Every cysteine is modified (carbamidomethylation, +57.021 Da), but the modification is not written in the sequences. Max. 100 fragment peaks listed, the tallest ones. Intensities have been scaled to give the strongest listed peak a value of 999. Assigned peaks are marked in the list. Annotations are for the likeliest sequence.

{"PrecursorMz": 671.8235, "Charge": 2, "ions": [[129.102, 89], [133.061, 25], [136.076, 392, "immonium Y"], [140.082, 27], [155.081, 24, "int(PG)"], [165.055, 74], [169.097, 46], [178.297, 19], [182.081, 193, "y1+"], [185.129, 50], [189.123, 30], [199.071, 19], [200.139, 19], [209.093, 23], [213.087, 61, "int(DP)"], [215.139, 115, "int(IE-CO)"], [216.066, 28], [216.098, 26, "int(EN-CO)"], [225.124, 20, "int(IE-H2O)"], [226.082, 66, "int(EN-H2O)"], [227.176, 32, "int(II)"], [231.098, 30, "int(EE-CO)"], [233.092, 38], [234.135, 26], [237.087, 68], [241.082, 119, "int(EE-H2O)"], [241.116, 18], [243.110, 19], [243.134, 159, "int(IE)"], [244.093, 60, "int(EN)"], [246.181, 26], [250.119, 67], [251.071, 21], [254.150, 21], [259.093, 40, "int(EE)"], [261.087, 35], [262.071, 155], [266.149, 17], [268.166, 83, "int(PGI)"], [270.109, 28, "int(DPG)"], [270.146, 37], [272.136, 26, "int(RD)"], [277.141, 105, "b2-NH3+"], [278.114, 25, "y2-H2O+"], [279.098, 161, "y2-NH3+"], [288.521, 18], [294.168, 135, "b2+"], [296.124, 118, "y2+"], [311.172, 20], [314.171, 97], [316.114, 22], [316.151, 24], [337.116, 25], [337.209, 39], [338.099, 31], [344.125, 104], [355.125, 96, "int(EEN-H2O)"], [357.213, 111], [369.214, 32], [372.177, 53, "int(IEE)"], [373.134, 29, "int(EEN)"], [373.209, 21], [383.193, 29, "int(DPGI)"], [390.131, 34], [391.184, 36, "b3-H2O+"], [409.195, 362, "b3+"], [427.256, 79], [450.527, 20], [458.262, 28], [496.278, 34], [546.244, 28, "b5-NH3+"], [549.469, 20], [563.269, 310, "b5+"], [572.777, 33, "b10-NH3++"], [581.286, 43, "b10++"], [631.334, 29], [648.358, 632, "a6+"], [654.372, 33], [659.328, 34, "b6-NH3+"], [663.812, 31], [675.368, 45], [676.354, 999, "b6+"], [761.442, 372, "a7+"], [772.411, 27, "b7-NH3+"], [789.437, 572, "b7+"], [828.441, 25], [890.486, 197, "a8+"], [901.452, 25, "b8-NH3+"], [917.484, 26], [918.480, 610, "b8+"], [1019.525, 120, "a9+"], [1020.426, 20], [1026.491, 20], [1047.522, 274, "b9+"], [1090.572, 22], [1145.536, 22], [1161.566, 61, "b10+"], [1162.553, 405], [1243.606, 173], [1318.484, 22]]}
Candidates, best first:
1. HRDPGIIEENY (almost certain)
Elemental formula: C58H87N17O20
Theoretical neutral mass: 1341.6313 Da
Backbone bonds with an ion: 8 of 10
Protein match: Ras-associating domain-containing protein (lin-33, Q9TYQ5)
Protein's organism: Caenorhabditis elegans
Observed mass: 1341.632 Da

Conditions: Sample species: Caenorhabditis elegans. Sample details: strain: syp-4::ha(ie29); gfp::cosa-1(meIs8); genotype: HA-tagged SYP-4, GFP-tagged COSA-1; material: meiotic nuclei from germline; time: young adult (48 hours after L1); medium: peptone-enriched nematode growth medium with E. coli OP50; treatment: bait: anti-HA antibody (SYP-4::HA); extract: anti-HA immunoprecipitation, in-gel digestion. Digestion enzyme: chymotrypsin.